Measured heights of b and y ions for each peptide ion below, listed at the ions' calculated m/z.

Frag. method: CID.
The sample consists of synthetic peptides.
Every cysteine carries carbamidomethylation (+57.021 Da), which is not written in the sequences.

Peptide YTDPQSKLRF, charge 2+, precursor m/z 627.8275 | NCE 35
990.537   800 <y8>
933.468   200 <b8>
875.510   3601 <y7>
778.457   300 <y6>
692.289   100 <b6>
650.398   1500 <y5>
605.257   300 <b5>
563.366   400 <y4>
546.296   900 <y9 2+>
545.288   1700 <b9 2+>
495.772   1600 <y8 2+>
438.259   9999 <y7 2+>
435.271   700 <y3>
389.732   100 <y6 2+>
380.145   600 <b3>
322.187   400 <y2>
265.118   200 <b2>

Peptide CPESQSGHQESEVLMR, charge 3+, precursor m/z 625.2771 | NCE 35
991.488   2433 <y8>
883.336   1892 <b8>
863.429   3513 <y7>
857.397   5136 <y15 2+>
850.356   540 <b15 2+>
808.870   9999 <y14 2+>
784.836   540 <b14 2+>
746.277   540 <b7>
744.349   9999 <y13 2+>
734.387   4055 <y6>
728.294   1621 <b13 2+>
700.833   1892 <y12 2+>
689.256   810 <b6>
678.760   1081 <b12 2+>
647.354   1892 <y5>
636.804   4865 <y11 2+>
614.238   3513 <b11 2+>
602.224   1081 <b5>
593.288   4055 <y10 2+>
570.722   2433 <b10 2+>
564.777   2433 <y9 2+>
518.312   2973 <y4>
506.201   2433 <b9 2+>
496.247   1351 <y8 2+>
474.165   540 <b4>
442.172   2162 <b8 2+>
419.243   2433 <y3>
387.133   1621 <b3>
367.697   540 <y6 2+>
306.159   810 <y2>
258.091   540 <b2>

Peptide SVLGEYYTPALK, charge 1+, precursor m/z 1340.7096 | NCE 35
1253.678   200 <y11>
1194.604   1899 <b11>
1154.609   4199 <y10>
1081.520   1400 <b10>
1041.525   3000 <y9>
1010.483   400 <b9>
984.504   700 <y8>
913.430   1800 <b8>
855.461   6000 <y7>
812.383   800 <b7>
692.398   3401 <y6>
649.319   500 <b6>
529.334   3798 <y5>
486.256   400 <b5>
428.287   9999 <y4>

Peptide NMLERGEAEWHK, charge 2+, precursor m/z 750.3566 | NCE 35
1353.600   1666 <b11>
1254.623   555 <y10>
1216.542   9999 <b10>
1141.538   555 <y9>
1030.462   9721 <b9>
1012.496   1111 <y8>
901.420   1389 <b8>
856.395   833 <y7>
830.383   3056 <b7>
701.340   833 <b6>
693.335   1389 <y11 2+>
677.304   5278 <b11 2+>
670.331   1944 <y5>
644.318   1111 <b5>
627.815   833 <y10 2+>
608.774   278 <b10 2+>
599.294   1111 <y4>
515.735   278 <b9 2+>
506.752   555 <y8 2+>
488.217   278 <b4>
470.251   2778 <y3>
359.175   833 <b3>
284.172   833 <y2>

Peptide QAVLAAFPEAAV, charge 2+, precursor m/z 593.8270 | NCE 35
1069.568   1163 <b11>
998.531   1628 <b10>
927.493   349 <b9>
888.483   349 <y9>
775.398   581 <y8>
704.361   1279 <y7>
701.398   8142 <b7>
633.324   5465 <y6>
554.330   5232 <b6>
486.256   9999 <y5>
483.293   1047 <b5>
412.255   465 <b4>
299.171   233 <b3>
189.123   233 <y2>

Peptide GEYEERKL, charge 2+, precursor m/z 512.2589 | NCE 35
892.416   300 <b7>
837.446   1800 <y6>
764.321   400 <b6>
674.383   1999 <y5>
608.220   300 <b5>
545.341   1999 <y4>
483.748   500 <y7 2+>
479.177   600 <b4>
446.712   300 <b7 2+>
419.227   9999 <y6 2+>
416.298   3401 <y3>
382.664   200 <b6 2+>
350.135   700 <b3>
337.695   100 <y5 2+>
260.197   100 <y2>
187.071   900 <b2>

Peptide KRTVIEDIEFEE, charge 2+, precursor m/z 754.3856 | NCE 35
1379.669   200 <y11>
1360.711   100 <b11>
1231.668   1700 <b10>
1084.600   3601 <b9>
1023.452   200 <y8>
955.557   2500 <b8>
910.368   200 <y7>
842.473   3899 <b7>
781.325   500 <y6>
727.446   4399 <b6>
690.338   600 <y11 2+>
680.859   9999 <b11 2+>
666.298   2199 <y5>
616.338   3000 <b10 2+>
598.404   1000 <b5>
553.214   400 <y4>
542.803   1100 <b9 2+>
485.319   200 <b4>
478.282   200 <b8 2+>
424.171   900 <y3>
277.103   1300 <y2>

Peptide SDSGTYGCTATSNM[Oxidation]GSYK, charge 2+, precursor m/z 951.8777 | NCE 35
1756.642   645 <b17>
1593.579   161 <b16>
1455.588   3064 <y13>
1449.526   645 <b14>
1292.525   9355 <y12>
1235.503   2258 <y11>
1188.447   323 <b12>
1101.415   1451 <b11>
1075.472   4838 <y10>
1000.368   1936 <b10>
974.425   4194 <y9>
929.331   2580 <b9>
908.362   1612 <y17 2+>
903.388   9999 <y8>
850.848   3708 <y16 2+>
828.283   1129 <b8>
807.332   2258 <y15 2+>
802.340   6933 <y7>
778.821   968 <y14 2+>
728.298   645 <y13 2+>
715.308   3225 <y6>
668.252   323 <b7>
646.766   323 <y12 2+>
611.231   1451 <b6>
601.265   968 <y5>
487.716   323 <y9 2+>
454.230   1451 <y4>
448.167   484 <b5>
397.208   323 <y3>
347.120   161 <b4>
310.176   645 <y2>

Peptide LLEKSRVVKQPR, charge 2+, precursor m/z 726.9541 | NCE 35
1278.789   500 <b11>
1181.736   2600 <b10>
1097.690   200 <y9>
1053.678   1800 <b9>
969.595   100 <y8>
925.583   800 <b8>
826.515   500 <b7>
670.412   1100 <y11 2+>
639.898   800 <b11 2+>
627.394   1300 <y5>
613.870   900 <y10 2+>
591.372   1000 <b10 2+>
571.345   700 <b5>
549.349   9999 <y9 2+>
528.325   1300 <y4>
527.343   500 <b9 2+>
485.301   700 <y8 2+>
484.313   500 <b4>
400.230   900 <y3>
364.227   300 <b6 2+>
356.218   400 <b3>
272.172   1200 <y2>
227.175   200 <b2>

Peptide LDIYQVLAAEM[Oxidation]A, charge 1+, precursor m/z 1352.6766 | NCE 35
1263.629   9198 <b11>
1124.566   200 <y10>
1116.594   9999 <b10>
1011.482   200 <y9>
987.551   7597 <b9>
916.514   5698 <b8>
848.418   400 <y8>
845.477   3300 <b7>
732.393   1500 <b6>
720.360   500 <y7>
633.324   200 <b5>
621.291   1000 <y6>
508.207   300 <y5>

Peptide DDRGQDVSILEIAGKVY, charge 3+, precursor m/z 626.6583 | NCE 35
848.947   9999 <b16 2+>
799.413   1999 <b15 2+>
735.365   200 <b14 2+>
706.854   600 <b13 2+>
671.336   200 <b12 2+>
650.387   200 <y6>
550.273   100 <b10 2+>
537.303   200 <y5>
466.266   600 <y4>
281.150   300 <y2>
182.081   200 <y1>

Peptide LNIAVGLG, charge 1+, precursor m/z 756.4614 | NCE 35
681.429   9999 <b7>
643.377   400 <y7>
568.345   2099 <b6>
529.334   400 <y6>
511.324   3899 <b5>
416.250   400 <y5>
412.255   900 <b4>
345.213   300 <y4>
341.218   300 <b3>
228.134   200 <b2>